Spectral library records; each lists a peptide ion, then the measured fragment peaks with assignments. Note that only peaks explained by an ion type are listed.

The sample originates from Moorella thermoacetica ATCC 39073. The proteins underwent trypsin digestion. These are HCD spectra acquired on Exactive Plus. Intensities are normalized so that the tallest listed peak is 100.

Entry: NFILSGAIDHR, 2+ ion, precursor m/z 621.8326
86.097 = 99 imm. L/I
87.056 = 4 a1
88.040 = 2 imm. D
110.071 = 9 imm. H
112.087 = 3 imm. R-NH3
120.081 = 27 imm. F
157.134 = 7 internal AI-CO
158.092 = 4 y1-NH3
173.129 = 6 internal LS-CO
175.119 = 32 y1
185.128 = 4 internal AI
199.180 = 10 internal IL-CO
201.123 = 5 internal LS
227.175 = 6 internal IL
233.165 = 5 internal FI-CO
234.123 = 85 a2
245.092 = 3 b2-NH3
261.159 = 4 internal FI
262.118 = 69 b2
294.167 = 4 y2-H2O
312.178 = 100 y2
347.207 = 3 a3
357.191 = 6 b3-H2O
358.174 = 5 b3-NH3
375.202 = 61 b3
378.192 = 3 y7²⁺
427.205 = 5 y3
434.736 = 3 y8²⁺
491.281 = 3 y9²⁺
540.287 = 6 y4
557.303 = 14 b5-H2O
611.326 = 5 y5
668.347 = 21 y6
737.368 = 3 y7-H2O
738.354 = 2 y7-NH3
755.379 = 53 y7
850.451 = 5 y8-H2O
851.442 = 4 y8-NH3
868.462 = 60 y8
981.547 = 22 y9
Posterior probability: 0.99

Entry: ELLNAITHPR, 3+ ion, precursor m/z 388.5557
84.045 = 9 imm. E-H2O
86.097 = 100 imm. L/I
87.056 = 3 imm. N
102.055 = 5 a1
110.072 = 6 imm. H
112.087 = 2 imm. R-NH3
157.134 = 7 internal AI-CO
158.093 = 8 y1-NH3
175.119 = 23 y1
185.128 = 3 internal AI
186.087 = 6 internal NA
199.182 = 3 internal LL-CO
200.139 = 2 internal LN-CO
205.120 = 2 y3²⁺
215.139 = 14 a2
225.123 = 3 b2-H2O
227.176 = 1 internal LL
228.134 = 8 internal LN
243.133 = 3 b2
255.145 = 2 y2-NH3
255.643 = 4 y4²⁺
272.172 = 14 y2
299.172 = 6 internal LNA
312.183 = 3 y5²⁺
347.703 = 4 y6²⁺
396.211 = 4 y7-NH3²⁺
404.725 = 4 y7²⁺
409.231 = 6 y3
510.279 = 24 y4
623.362 = 10 y5
694.401 = 6 y6
808.440 = 2 y7
Posterior probability: 0.99